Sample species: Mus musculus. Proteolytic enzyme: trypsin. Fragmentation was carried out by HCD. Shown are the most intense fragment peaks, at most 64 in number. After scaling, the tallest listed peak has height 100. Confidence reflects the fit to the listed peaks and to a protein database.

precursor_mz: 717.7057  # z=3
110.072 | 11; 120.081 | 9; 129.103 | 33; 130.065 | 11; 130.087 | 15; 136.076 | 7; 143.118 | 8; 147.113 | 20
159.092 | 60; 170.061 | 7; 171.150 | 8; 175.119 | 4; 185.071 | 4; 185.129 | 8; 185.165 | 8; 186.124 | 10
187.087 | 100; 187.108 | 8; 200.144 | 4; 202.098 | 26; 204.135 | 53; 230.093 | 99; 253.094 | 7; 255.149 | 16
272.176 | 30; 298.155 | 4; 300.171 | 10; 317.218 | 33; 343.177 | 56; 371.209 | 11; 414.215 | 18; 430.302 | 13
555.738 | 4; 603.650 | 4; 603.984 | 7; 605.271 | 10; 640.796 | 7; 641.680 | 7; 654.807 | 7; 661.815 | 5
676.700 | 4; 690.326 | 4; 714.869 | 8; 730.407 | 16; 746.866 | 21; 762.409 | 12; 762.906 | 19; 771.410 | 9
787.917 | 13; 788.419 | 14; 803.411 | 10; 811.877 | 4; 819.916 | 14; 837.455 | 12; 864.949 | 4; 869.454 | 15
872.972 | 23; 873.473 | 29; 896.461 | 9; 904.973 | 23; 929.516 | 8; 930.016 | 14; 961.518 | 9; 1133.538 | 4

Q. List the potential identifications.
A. [Carbamyl]-WLAVDHENVRPDM[Oxidation]VLLGK
Confidence: 0.85
Other possibilities: something else (0.15)

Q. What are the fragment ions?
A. {"110.072": "immonium H", "129.103": "y1-H2O", "130.087": "y1-NH3", "147.113": "y1", "159.092": "immonium W", "185.129": "internal LA", "186.124": "y2-H2O", "187.108": "y2-NH3", "202.098": "a1", "204.135": "y2", "230.093": "b1", "253.094": "internal DH", "317.218": "y3", "343.177": "b2", "414.215": "b3", "430.302": "y4", "603.650": "y16³⁺", "603.984": "y16³⁺ isotope", "730.407": "y13-CH4SO²⁺", "762.409": "y13²⁺", "762.906": "y13²⁺ isotope", "787.917": "y14-CH4SO²⁺", "788.419": "y14-CH4SO²⁺ isotope", "811.877": "b13²⁺", "819.916": "y14²⁺", "837.455": "y15-CH4SO²⁺", "869.454": "y15²⁺", "872.972": "y16-CH4SO²⁺", "873.473": "y16-CH4SO²⁺ isotope", "896.461": "y16-NH3²⁺", "904.973": "y16²⁺", "929.516": "y17-CH4SO²⁺", "930.016": "y17-CH4SO²⁺ isotope", "961.518": "y17²⁺"}